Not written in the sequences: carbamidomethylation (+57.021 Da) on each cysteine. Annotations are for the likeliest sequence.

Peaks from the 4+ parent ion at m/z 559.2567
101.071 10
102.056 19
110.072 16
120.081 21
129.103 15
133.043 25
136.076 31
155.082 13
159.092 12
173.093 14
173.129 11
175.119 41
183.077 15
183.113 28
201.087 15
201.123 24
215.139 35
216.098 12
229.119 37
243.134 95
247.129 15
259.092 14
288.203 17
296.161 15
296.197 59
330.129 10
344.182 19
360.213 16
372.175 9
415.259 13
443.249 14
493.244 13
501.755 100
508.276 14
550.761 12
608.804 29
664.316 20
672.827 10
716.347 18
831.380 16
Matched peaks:
- y1 +R, 175.12
- y8 2+, 501.76
- y10 2+ +VD, 608.80
- y11 2+ +Q, 672.83
- y12 2+ +S, 716.35
- b2 +EA, 201.09
- y4-NH3, 508.28
- y8-NH3 2+, 493.24
- y11-NH3 2+, 664.32
- b2-H2O, 183.08
- b3-H2O, 296.16
- a1, 102.06
- a2, 173.09
- internal LE-CO, 215.14
- internal SQ, 216.10
- internal LE, 243.13
- internal EE, 259.09
- internal EEA, 330.13
- internal LEE, 372.18
- immonium Q, 101.07
- immonium H, 110.07
- immonium F, 120.08
- immonium C(cam), 133.04
- immonium W, 159.09
Sequence: EALEEACSQVDGSFWHGRR (confidence 90%)
Modified residues: only the fixed ones
Precursor error: +0.3 ppm
Share of listed intensity explained: 63%
Bond coverage: 6 of 18
From protein: Nucleic acid-binding protein (NCU16466, V5IRR9)
Residues: 139-157
Taxon: Neurospora crassa

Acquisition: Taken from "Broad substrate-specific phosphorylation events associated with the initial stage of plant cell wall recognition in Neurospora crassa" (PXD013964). This sample is of Neurospora crassa origin. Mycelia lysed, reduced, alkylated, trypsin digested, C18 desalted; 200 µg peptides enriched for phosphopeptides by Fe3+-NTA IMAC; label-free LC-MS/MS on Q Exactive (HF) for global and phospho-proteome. Experimental condition: strain: FGSC 2489; genotype: wild type; medium: Vogel's salts, pre-grown on 2% sucrose; treatment: D-galacturonic acid + L-rhamnose; dose: 1 mM each; time: 2 minute. Proteins were proteolysed with trypsin.